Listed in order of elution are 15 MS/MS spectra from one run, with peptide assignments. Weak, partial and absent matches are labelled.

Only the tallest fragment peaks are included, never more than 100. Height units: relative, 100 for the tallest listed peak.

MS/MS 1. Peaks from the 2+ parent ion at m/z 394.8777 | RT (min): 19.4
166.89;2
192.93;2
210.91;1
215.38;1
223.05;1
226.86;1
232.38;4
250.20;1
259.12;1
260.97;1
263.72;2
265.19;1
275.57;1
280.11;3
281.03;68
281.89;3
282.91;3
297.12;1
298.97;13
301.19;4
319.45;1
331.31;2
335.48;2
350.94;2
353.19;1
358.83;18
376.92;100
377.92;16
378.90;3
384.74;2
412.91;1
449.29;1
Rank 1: no confident match

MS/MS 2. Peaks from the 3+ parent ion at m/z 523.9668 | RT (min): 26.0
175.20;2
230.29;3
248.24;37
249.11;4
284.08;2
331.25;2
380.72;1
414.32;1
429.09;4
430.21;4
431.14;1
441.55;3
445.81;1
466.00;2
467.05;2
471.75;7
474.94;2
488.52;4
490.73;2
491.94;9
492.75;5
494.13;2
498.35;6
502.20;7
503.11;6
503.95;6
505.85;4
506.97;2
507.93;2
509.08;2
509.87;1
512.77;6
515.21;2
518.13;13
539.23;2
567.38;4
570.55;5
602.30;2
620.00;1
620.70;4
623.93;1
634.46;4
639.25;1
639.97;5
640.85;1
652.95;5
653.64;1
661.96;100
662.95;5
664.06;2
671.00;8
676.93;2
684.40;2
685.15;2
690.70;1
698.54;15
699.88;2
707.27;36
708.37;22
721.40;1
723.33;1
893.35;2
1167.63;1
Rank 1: no peptide assigned

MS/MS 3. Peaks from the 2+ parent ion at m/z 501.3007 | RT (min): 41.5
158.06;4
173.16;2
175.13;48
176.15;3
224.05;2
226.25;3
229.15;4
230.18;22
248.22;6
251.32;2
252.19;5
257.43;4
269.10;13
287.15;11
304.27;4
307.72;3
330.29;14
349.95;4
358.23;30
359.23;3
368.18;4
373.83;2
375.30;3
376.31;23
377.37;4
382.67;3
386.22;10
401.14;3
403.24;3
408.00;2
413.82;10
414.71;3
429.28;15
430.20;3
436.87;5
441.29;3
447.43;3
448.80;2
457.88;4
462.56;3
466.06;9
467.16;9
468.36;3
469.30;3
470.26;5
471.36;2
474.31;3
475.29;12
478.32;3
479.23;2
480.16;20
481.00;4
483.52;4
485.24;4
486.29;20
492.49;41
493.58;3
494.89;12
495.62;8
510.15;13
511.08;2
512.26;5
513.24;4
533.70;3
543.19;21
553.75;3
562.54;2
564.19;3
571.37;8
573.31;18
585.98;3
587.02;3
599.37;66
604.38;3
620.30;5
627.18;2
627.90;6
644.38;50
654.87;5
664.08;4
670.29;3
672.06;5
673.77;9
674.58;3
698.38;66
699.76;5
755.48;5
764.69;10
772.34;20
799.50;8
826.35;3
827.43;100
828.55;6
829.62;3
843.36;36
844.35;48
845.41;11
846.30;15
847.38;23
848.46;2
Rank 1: (+229.16)-QAGIVER (likely, 75%)
Peak assignments: {"y(1)-17": 158.06, "y(1)": 175.13, "y(2)-17 or y(5)(2+)": 287.15, "a(1)": 330.29, "b(1)": 358.23, "b(1) 13C": 359.23, "y(3)-17": 386.22, "y(3)": 403.24, "b(2)": 429.28, "b(2) 13C": 430.20, "b(3)-17": 469.30, "b(3)": 486.29, "prec-18(2+)": 492.49, "a(4)": 571.37, "y(5)": 573.31, "b(4)": 599.37, "y(6)": 644.38, "b(5)": 698.38, "a(6)": 799.50, "b(6)": 827.43, "b(6) 13C": 828.55}

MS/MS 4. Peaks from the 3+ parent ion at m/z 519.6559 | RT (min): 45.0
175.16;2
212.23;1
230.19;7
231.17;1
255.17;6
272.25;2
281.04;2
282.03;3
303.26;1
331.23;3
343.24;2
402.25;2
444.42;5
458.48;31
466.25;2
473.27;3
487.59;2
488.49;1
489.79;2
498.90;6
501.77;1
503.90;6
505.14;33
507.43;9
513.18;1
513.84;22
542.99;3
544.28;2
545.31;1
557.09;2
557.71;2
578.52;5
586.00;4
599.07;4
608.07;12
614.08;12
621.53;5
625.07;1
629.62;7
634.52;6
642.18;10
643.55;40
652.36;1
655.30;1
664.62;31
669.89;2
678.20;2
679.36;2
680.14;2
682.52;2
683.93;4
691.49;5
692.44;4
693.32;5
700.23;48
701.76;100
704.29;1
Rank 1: unknown

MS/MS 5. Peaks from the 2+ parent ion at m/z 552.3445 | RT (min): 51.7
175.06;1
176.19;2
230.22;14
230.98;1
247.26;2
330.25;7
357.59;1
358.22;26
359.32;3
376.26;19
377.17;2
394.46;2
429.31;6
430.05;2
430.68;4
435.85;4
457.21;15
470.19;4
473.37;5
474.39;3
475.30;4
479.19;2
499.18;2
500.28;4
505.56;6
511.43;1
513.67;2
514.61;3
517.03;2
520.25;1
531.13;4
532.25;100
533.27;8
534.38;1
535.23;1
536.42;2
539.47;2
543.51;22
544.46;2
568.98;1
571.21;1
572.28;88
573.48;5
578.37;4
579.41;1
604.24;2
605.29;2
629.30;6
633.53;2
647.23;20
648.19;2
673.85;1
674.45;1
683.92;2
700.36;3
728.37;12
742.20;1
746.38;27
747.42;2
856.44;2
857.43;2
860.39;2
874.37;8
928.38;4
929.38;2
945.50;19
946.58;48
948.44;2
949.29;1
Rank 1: (+229.16)-EGGVGVK(+229.16) (possible, 60%)
Peak assignments: {"y(1)-18": 358.22, "y(1)": 376.26, "y(1) 13C": 377.17, "y(2)-18": 457.21, "b(3)": 473.37, "y(2)": 475.30, "y(3)": 532.25, "y(3) 13C": 533.27, "prec-18(2+)": 543.51, "b(4)": 572.28, "b(5)": 629.30, "a(6)": 700.36, "b(6)": 728.37}

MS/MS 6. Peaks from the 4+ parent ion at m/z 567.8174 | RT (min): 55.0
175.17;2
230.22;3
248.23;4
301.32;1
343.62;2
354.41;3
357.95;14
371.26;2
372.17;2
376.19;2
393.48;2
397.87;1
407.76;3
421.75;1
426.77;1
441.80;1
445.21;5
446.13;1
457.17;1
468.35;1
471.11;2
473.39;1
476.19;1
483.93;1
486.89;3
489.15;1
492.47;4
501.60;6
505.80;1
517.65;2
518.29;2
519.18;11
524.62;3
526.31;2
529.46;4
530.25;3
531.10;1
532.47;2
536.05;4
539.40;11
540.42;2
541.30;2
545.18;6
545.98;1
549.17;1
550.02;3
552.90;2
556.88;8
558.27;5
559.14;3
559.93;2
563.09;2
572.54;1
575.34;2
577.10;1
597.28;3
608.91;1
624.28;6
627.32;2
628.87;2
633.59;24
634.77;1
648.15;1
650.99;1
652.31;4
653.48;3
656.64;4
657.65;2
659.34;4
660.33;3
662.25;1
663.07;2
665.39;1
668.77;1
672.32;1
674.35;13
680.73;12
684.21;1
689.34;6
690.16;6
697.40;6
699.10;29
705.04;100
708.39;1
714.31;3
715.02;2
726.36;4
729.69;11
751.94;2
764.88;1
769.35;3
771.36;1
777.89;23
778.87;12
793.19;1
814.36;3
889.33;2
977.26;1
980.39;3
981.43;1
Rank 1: (+229.16)-AGSIRPPGC(+57.02)PTC(+57.02)GK(+229.16)PVR (confident, 98%)
Molecular formula: C91[13C]8H168N28[15N]2O26S2
Calculated mass: 2267.2397 Da
Backbone bonds with an ion: 8 of 16
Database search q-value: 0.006
Taxon: Paratrimastix pyriformis
Peak assignments: {"b(5)(2+) or b(2)": 357.95, "y(3)": 371.26, "b(3)": 445.21, "b(3) 13C": 446.13, "y(12)(3+)": 519.18, "b(4)": 558.27, "b(14)(3+)": 633.59, "y(9)(2+)": 652.31, "y(10)(2+)": 680.73, "b(5)-17": 697.40, "b(16)(3+)": 699.10, "b(5)": 714.31, "y(11)(2+)": 729.69, "y(12)(2+)": 777.89}

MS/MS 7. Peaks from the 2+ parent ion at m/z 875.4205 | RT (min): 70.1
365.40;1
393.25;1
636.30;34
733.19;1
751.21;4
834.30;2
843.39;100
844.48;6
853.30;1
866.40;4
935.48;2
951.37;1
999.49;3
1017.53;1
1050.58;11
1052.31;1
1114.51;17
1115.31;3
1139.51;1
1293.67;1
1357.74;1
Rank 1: unidentified

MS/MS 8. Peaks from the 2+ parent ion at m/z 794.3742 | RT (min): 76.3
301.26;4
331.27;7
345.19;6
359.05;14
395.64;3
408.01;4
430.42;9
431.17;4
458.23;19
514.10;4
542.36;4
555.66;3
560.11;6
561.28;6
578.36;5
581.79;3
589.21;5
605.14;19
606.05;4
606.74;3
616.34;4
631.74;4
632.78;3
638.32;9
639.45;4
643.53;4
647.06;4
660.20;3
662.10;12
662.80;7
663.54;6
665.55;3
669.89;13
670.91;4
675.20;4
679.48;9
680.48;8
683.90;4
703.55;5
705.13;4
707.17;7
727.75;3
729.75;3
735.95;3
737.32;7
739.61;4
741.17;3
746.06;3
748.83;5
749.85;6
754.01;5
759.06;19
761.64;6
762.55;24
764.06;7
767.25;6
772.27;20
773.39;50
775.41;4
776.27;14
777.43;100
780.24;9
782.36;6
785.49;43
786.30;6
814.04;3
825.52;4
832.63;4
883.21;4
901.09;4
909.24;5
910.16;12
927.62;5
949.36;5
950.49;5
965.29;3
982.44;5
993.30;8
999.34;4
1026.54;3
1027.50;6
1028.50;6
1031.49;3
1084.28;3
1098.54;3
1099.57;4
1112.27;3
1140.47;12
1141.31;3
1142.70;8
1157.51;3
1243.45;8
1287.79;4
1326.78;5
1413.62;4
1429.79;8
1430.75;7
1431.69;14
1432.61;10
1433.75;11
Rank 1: (+229.16)-DTC(+57.02)TTGQFWSR (probable, 90%)
Molecular formula: C65[13C]4H103N18[15N]O22S
Calculated mass: 1586.7350 Da
Backbone bonds with an ion: 7 of 10
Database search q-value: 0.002
Taxon: Paratrimastix pyriformis
Peak assignments: {"b(1)": 345.19, "y(3)-17": 431.17, "b(4)": 707.17, "y(6)": 780.24, "prec-18(2+)": 785.49, "y(8)": 982.44, "b(7)": 993.30, "b(8)": 1140.47, "b(8) 13C": 1141.31, "y(10)": 1243.45, "b(10)": 1413.62}

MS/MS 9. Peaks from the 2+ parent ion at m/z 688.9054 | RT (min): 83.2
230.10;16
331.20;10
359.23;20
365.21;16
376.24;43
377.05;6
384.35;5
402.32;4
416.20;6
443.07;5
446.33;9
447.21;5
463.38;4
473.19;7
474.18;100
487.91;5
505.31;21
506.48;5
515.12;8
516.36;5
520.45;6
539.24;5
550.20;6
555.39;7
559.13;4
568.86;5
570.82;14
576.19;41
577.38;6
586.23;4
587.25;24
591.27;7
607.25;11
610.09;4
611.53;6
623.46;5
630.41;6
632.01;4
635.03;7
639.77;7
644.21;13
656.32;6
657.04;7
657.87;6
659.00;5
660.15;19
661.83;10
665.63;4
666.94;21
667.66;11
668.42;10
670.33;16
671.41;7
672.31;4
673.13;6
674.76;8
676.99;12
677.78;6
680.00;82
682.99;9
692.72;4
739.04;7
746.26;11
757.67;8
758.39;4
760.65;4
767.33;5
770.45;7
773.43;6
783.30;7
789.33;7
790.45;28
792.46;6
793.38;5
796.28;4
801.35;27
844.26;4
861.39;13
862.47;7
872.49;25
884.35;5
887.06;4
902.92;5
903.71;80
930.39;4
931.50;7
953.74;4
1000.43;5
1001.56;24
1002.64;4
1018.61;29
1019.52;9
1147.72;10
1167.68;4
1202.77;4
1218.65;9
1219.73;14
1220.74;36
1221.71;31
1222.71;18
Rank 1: (+229.16)-EDLATLEK(+229.16) (likely, 65%)
Peak assignments: {"a(1)": 331.20, "b(1)": 359.23, "y(1)": 376.24, "y(1) 13C": 377.05, "a(2)": 446.33, "b(2)": 474.18, "y(2)": 505.31, "y(2) 13C": 506.48, "b(3)": 587.25, "prec-18(2+)": 680.00, "y(5)-17": 773.43, "y(5)": 790.45, "b(6)": 872.49, "y(6)": 903.71, "b(7)": 1001.56, "b(7) 13C": 1002.64, "y(7)": 1018.61, "y(7) 13C": 1019.52}

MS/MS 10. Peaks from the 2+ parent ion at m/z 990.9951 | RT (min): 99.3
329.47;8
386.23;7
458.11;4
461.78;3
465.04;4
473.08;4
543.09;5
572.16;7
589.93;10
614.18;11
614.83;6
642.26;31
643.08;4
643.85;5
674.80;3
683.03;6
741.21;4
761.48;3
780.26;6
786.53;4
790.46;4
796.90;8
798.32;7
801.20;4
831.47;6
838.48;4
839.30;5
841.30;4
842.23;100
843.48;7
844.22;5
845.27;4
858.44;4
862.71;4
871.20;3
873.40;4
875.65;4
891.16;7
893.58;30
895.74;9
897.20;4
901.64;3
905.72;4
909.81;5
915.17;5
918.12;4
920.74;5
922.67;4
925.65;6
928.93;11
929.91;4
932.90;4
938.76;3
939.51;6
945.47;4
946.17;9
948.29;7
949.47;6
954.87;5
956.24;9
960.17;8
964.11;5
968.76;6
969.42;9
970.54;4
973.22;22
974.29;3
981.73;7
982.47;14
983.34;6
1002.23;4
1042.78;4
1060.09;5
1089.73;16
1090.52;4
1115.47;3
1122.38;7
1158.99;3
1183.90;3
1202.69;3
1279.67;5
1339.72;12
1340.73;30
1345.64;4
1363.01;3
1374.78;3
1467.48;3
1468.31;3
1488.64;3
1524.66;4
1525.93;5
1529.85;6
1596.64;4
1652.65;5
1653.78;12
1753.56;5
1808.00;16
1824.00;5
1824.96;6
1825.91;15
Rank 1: (+229.16)-VGAGGAPVTLMC(+57.02)ANYDR (probable, 85%)
Molecular formula: C81[13C]4H138N23[15N]O26S2
Calculated mass: 1979.9760 Da
Backbone bonds with an ion: 7 of 16
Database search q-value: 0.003
Taxon: Paratrimastix pyriformis
Peak assignments: {"b(1)": 329.47, "b(2)": 386.23, "a(6)": 614.18, "b(6)": 642.26, "b(6) 13C": 643.08, "y(6)-18": 780.26, "y(6)": 798.32, "b(8)": 838.48, "b(9)": 939.51, "y(11)": 1339.72, "y(14)": 1524.66, "y(16)": 1652.65}

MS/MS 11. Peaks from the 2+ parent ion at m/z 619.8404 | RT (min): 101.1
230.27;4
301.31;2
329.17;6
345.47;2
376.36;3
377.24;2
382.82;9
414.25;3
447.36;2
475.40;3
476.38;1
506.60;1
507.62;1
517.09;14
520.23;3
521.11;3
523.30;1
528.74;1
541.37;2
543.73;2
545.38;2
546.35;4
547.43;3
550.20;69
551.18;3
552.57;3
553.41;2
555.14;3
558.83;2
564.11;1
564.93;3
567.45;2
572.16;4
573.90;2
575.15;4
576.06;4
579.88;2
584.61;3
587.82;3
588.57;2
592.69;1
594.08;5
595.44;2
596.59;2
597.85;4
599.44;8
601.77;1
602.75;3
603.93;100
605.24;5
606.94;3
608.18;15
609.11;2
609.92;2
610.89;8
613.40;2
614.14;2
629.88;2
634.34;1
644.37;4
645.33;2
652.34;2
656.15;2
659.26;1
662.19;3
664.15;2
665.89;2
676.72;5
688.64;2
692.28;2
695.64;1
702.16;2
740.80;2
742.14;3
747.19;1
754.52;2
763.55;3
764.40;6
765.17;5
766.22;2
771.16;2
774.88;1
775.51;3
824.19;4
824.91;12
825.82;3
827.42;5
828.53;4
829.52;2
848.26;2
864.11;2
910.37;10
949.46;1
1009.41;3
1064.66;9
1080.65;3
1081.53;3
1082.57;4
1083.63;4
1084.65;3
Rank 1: (+229.16)-VFVSWTDR (probable, 85%)
Molecular formula: C55[13C]4H88N13[15N]O15
Calculated mass: 1237.6658 Da
Backbone bonds with an ion: 2 of 7
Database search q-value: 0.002
Taxon: Paratrimastix pyriformis
Peak assignments: {"b(1)": 329.17, "prec-18(2+)": 610.89, "b(4)-18": 644.37, "y(7)": 910.37, "b(7)": 1064.66}

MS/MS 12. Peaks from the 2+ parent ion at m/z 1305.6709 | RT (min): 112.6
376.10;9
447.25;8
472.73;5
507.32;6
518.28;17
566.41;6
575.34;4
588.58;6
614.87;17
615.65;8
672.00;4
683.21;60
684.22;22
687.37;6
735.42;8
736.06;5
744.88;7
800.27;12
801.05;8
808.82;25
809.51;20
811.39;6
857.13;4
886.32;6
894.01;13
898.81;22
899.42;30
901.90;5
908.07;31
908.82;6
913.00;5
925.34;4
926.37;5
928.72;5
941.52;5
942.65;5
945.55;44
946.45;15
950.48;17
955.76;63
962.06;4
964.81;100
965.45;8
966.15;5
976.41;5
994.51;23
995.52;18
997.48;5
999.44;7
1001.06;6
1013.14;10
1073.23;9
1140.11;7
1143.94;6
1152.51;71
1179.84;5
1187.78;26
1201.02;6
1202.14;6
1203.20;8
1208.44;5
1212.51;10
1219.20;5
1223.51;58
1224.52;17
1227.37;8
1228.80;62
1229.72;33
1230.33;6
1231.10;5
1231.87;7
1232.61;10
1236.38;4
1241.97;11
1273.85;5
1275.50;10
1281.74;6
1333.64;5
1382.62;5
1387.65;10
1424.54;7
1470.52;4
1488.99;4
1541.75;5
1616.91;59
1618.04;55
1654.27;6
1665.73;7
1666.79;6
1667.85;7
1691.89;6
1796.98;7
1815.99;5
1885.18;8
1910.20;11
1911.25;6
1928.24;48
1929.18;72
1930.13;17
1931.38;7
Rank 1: (+229.16)-SAEAK(+229.16)PADASTEPTIPYDAAF (confident, 99%)
Molecular formula: C111[13C]8H182N24[15N]2O39
Calculated mass: 2609.3267 Da
Backbone bonds with an ion: 9 of 20
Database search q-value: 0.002
Taxon: Paratrimastix pyriformis
Peak assignments: {"y(6)": 683.21, "y(6) 13C": 684.22, "b(14)(2+)": 908.07, "b(5)-17": 928.72, "b(5)": 945.55, "b(5) 13C": 946.45, "b(15)(2+)": 964.81, "y(9)-18": 976.41, "y(9)": 994.51, "b(16)(2+)": 1013.14, "b(18)(2+)": 1152.51, "b(19)(2+)": 1187.78, "b(20)(2+)": 1223.51, "b(8)": 1228.80, "b(8) 13C": 1229.72, "b(9)-18": 1281.74, "y(13)": 1382.62, "b(12)": 1616.91, "b(12) 13C": 1618.04, "y(16)": 1665.73, "y(16) 13C": 1666.79, "b(14)-18": 1796.98, "b(15)-18": 1910.20, "b(15)-18 13C": 1911.25, "b(15)": 1928.24}

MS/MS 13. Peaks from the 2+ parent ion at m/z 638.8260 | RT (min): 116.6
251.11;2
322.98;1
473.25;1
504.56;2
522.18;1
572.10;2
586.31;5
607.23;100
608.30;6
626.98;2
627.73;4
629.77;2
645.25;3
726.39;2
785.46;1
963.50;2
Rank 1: no confident match

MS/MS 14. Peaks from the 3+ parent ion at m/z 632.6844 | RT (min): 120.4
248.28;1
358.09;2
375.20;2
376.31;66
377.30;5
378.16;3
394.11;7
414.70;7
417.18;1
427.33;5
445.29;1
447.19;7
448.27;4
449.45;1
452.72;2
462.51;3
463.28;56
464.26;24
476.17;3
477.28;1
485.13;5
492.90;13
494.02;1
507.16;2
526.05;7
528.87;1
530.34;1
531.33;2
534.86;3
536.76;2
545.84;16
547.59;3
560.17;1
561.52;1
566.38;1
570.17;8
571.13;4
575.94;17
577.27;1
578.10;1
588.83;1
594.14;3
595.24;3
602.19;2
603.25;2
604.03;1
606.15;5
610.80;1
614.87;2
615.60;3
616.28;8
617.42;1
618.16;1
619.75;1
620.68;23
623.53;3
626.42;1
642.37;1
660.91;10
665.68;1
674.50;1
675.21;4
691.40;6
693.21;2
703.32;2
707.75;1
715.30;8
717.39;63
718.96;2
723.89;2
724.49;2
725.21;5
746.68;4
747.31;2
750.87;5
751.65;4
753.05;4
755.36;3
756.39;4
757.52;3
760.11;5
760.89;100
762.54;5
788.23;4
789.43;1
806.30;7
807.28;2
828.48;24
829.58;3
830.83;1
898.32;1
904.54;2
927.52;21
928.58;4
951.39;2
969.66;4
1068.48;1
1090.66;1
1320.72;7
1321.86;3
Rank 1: unknown

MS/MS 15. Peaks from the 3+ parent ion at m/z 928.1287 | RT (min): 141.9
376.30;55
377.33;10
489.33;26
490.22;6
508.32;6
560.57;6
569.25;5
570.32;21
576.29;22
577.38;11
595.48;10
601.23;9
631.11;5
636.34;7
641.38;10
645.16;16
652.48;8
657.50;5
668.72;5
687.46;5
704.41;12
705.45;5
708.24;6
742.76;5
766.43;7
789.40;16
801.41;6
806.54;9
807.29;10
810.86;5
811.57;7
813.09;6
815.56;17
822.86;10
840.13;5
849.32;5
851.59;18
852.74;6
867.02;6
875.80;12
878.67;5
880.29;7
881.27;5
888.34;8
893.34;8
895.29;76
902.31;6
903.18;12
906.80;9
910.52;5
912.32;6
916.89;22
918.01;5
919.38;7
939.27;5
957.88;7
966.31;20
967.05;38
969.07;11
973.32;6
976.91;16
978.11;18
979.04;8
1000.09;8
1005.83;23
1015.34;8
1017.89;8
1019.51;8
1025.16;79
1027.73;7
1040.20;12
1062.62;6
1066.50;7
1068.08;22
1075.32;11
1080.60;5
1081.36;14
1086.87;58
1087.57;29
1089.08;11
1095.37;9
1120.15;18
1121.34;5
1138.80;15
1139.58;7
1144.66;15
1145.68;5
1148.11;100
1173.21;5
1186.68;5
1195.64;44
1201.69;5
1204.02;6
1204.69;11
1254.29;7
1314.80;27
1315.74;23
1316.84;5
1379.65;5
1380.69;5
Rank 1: (+229.16)-C(+57.02)YADYLEGITDDSQAFQSIK(+229.16) (probable, 90%)
Molecular formula: C117[13C]8H190N26[15N]2O41S
Calculated mass: 2781.3573 Da
Backbone bonds with an ion: 11 of 19
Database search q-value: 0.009
Taxon: Paratrimastix pyriformis
Peak assignments: {"y(1)": 376.30, "y(1) 13C": 377.33, "y(2)": 489.33, "y(2) 13C": 490.22, "y(3)": 576.29, "y(3) 13C": 577.38, "y(4)-17": 687.46, "y(4)": 704.41, "y(4) 13C": 705.45, "y(5)": 851.59, "y(5) 13C": 852.74, "b(13)(2+)": 867.02, "b(5)": 902.31, "b(6)": 1015.34, "b(16)(2+)": 1040.20, "b(18)-18(2+)": 1138.80, "b(7)": 1144.66, "b(7) 13C": 1145.68, "b(8)": 1201.69, "b(9)": 1314.80, "b(9) 13C": 1315.74}

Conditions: The analysed material came from Paratrimastix pyriformis. For digestion, trypsin was used. Instrument: Orbitrap Fusion, CID. Expect fragment mass errors of up to 0.5 m/z.